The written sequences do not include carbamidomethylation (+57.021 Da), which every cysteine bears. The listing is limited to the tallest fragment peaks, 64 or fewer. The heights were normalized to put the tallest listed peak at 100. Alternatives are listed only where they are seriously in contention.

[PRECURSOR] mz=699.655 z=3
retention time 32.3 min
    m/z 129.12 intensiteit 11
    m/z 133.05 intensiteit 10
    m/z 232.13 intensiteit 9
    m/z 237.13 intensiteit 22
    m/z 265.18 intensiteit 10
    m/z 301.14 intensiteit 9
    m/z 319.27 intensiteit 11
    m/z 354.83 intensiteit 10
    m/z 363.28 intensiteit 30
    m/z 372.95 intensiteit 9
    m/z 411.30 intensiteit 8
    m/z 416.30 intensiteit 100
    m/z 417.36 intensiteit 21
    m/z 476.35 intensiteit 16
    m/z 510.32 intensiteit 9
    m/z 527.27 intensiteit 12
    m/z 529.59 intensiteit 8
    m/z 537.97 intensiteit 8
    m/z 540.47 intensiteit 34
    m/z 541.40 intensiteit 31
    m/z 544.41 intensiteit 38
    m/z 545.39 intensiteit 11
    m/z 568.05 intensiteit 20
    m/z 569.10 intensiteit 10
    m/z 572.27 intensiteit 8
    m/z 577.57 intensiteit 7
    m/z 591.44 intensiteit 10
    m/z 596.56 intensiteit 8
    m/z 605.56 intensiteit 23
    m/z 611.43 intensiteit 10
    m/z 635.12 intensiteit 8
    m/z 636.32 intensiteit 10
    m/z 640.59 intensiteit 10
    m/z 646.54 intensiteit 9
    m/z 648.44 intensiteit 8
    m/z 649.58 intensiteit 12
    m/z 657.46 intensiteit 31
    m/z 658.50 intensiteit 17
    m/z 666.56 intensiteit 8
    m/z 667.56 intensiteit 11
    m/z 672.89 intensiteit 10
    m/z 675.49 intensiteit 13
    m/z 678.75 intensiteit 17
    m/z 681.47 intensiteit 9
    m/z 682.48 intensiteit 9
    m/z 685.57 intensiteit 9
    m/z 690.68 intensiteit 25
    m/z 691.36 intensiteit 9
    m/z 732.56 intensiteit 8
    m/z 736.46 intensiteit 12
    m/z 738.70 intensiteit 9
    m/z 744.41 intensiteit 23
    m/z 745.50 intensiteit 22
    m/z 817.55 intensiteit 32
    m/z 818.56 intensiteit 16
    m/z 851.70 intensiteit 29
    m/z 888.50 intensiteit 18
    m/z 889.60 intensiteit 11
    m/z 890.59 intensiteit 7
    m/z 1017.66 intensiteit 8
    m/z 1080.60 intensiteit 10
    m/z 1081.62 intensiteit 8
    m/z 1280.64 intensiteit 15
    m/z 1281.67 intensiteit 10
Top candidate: VGHVM[+15.9949]PVNDDEACLQPSGR
Confidence in the match: 98%
Formula: C85H137N27O31S2; Explained intensity: 47%; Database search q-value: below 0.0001; Protein match: Glycosyl transferase (TGME49_318730, A0A125YMZ8); Location: 544-562; Species: Toxoplasma gondii; Measured neutral mass: 2095.943 Da
Fragment ions:
ion	m/z
a2	129.12
y2	232.13
y3	319.27
y4	416.30
y4 13C	417.36
b5	540.47
y5	544.41
y5 13C	545.39
b11-18(2+)	596.56
b11(2+)	605.56
y6	657.46
y6 13C	658.50
y12(2+)	681.47
b7	736.46
y7	817.55
y7 13C	818.56
y8	888.50
y8 13C	889.60
y9	1017.66
b10	1080.60
b10 13C	1081.62
b12	1280.64
b12 13C	1281.67

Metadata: Sample organism: Toxoplasma gondii. The protease here was trypsin. Tandem mass spectra were obtained on Orbitrap Eclipse. Fragments were measured at unit resolution, so match them within 0.5 m/z.